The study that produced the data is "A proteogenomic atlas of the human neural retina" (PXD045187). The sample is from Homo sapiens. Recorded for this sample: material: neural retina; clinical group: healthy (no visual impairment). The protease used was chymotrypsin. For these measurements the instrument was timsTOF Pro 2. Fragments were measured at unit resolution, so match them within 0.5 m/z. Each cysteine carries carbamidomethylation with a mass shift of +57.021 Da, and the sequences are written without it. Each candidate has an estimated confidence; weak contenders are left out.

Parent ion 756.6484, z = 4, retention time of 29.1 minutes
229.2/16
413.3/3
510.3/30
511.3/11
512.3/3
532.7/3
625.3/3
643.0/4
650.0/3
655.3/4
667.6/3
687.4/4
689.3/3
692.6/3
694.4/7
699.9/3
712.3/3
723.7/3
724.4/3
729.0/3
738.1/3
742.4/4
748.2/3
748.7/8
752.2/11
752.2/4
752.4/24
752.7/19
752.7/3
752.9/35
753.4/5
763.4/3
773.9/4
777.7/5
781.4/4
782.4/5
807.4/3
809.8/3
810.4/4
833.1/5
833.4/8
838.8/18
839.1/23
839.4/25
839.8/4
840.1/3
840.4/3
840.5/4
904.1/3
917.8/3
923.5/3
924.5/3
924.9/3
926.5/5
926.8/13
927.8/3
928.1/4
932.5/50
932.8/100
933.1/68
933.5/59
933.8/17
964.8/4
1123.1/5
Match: DIKDSISAVSSEKVSPSKSPSLSPSPPSPL
Posterior probability: 0.90
Alternatives: none in contention
PTMs: none
Molecular formula: C131H219N33O48
Calculated mass: 3022.5710 Da
Precursor error: -2.2 ppm
Protein match: Microtubule-associated protein 1B (MAP1B, P46821)
Species: Homo sapiens
Stretches of unproven order: D1-L22, P24-S25, P27-L30
Marked peaks: 229.2 -> y2 or b2 | 413.3 -> y4 | 510.3 -> y5 | 511.3 -> y5 isotope | 655.3 -> b6-NH3 | 694.4 -> y7 | 752.4 -> precursor-H2O++++ | 763.4 -> y8-H2O | 781.4 -> y8 | 839.1 -> b25+++ | 932.5 -> y28+++ or b28+++